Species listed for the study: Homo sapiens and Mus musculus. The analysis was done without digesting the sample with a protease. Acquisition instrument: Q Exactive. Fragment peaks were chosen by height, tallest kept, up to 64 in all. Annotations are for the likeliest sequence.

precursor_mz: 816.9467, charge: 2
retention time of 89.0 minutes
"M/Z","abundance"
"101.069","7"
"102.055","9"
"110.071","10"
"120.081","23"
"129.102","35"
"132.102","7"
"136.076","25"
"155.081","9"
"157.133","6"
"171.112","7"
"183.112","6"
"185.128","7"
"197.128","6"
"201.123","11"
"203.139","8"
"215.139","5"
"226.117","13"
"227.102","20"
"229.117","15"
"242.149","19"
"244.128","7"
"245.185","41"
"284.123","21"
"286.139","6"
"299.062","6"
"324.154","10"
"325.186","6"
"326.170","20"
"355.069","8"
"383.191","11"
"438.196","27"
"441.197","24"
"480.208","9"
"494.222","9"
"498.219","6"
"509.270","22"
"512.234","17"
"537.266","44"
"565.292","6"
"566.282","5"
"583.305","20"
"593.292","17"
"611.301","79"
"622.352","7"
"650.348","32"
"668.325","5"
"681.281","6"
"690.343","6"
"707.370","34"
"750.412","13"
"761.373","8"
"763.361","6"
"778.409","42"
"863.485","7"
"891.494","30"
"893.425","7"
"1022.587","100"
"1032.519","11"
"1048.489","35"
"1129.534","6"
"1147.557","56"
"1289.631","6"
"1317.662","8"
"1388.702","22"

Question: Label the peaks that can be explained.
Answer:
mz,ion
132.102,y1 +L
245.185,y2 +L
1022.587,y10
229.117,b2 +DL
286.139,b3 +G
383.191,b4 +P
512.234,b5 +E
611.301,b6 +V
1048.489,b10
1147.557,b11 +V
1317.662,b13 +LG
1388.702,b14 +A
494.222,b5-H2O
593.292,b6-H2O
690.343,b7-H2O
201.123,a2
583.305,a6
242.149,LGA internal
284.123,GPE internal
324.154,PPE internal
326.170,PEV internal
438.196,PPEN internal
537.266,PPENV internal
650.348,PPENVL internal
102.055,immonium E

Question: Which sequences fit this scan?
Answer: {"DLGPEVPPENVLGALL": "confident"}

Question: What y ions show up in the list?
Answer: y1, y2 and y10.

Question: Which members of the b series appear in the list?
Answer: b2, b3, b4, b5, b6, b10, b11, b13 and b14.